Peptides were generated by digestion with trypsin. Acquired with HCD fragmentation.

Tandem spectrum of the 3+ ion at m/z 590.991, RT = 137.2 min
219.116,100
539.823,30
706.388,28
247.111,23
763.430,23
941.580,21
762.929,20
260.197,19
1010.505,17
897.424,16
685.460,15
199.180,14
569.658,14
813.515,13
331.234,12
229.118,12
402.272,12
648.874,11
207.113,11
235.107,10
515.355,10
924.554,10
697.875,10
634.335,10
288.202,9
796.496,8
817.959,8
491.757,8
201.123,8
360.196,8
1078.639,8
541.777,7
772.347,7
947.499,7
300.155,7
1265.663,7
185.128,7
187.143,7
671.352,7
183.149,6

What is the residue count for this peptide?
Its length is 16 residues.

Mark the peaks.
260.197 [y2 +LK], 331.234 [y3 +A], 402.272 [y4 +A], 515.355 [y5 +I], 685.460 [y7 +GI], 813.515 [y8 +Q], 941.580 [y9 +Q], 1078.639 [y10 +H], 539.823 [y10 2+], 648.874 [y12 2+ +AF], 706.388 [y13 2+ +D], 762.929 [y14 2+ +I], 247.111 [b2 +M[Oxidation]V], 360.196 [b3 +I], 796.496 [y8-NH3], 924.554 [y9-NH3], 697.875 [y13-NH3 2+], 219.116 [a2], 569.658 [prec-CH4SO 3+], 185.128 [int IA], 201.123 [int ID-CO], 229.118 [int ID], 300.155 [int IDA], 763.430 [y14 2+ iso1]

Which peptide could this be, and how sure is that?
M[Oxidation]VIDAFHQQGIIAALK
ID confidence: confident